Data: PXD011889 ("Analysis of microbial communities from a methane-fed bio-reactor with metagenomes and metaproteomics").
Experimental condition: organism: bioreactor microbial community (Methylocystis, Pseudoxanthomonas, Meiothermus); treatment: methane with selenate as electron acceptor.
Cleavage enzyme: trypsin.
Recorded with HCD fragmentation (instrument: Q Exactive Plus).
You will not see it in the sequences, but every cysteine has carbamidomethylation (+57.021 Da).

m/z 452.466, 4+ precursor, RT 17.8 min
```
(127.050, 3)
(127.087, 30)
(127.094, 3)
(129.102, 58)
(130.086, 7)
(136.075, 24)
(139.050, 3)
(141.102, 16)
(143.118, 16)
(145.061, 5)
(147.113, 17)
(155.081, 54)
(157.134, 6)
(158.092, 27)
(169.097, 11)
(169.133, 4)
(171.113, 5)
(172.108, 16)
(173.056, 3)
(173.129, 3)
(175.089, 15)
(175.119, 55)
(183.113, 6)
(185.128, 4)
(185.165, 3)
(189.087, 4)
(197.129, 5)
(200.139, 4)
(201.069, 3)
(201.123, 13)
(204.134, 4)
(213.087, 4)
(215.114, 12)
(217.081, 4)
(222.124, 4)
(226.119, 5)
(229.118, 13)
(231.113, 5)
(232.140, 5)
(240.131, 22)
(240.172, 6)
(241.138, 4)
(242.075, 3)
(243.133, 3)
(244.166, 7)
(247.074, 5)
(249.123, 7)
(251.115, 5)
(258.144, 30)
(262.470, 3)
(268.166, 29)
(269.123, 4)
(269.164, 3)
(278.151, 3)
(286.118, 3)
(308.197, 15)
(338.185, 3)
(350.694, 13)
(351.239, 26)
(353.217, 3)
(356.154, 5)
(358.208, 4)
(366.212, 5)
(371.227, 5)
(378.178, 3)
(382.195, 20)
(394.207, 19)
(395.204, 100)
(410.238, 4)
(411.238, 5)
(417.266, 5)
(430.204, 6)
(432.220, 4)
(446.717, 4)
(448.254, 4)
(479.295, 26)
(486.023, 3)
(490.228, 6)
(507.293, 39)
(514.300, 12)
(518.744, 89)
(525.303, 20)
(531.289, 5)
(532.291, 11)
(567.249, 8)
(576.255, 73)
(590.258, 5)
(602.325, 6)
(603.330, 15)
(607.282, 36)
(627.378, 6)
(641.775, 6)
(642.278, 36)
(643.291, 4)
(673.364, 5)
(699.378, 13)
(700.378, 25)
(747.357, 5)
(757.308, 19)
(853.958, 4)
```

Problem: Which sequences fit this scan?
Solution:
#1 EKPGIMDGSERPDYGR	high, 99%

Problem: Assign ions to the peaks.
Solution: internal-GS-H2O = 127.050; internal-PG-CO = 127.087; imm. Y = 136.075; internal-GI-CO = 143.118; internal-GS = 145.061; internal-PG = 155.081; y1-NH3 = 158.092; b3-H2O++ = 169.097; internal-GI = 171.113; internal-DG = 173.056; y1 = 175.119; internal-SE-CO = 189.087; internal-PD = 213.087; y2-NH3 = 215.114; internal-SE = 217.081; y2 = 232.140; b2-H2O = 240.131; internal-MD = 247.074; b2 = 258.144; internal-PGI = 268.166; y3-NH3 = 378.178; y6++ = 382.195; b4-H2O = 394.207; y3 = 395.204; internal-GSER = 430.204; y7++ = 446.717; y8++ = 490.228; b5-H2O = 507.293; y9++ = 518.744; b5 = 525.303; y10-H2O++ = 567.249; y10++ = 576.255; y5-NH3 = 590.258; y5 = 607.282; y11++ = 641.775

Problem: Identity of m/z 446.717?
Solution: The peak at m/z 446.717 is the ion y7++, which here means the last 7 residues (ERPDYGR), charge 2+.

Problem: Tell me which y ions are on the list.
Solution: y1, y2, y3, y5, y6, y7, y8, y9, y10 and y11.

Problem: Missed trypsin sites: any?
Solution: None were missed.

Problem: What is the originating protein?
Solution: K(+)-insensitive pyrophosphate-energized proton pump (hppA, A0A9W6LRV1, Methylocystis echinoides), residues 576 to 591.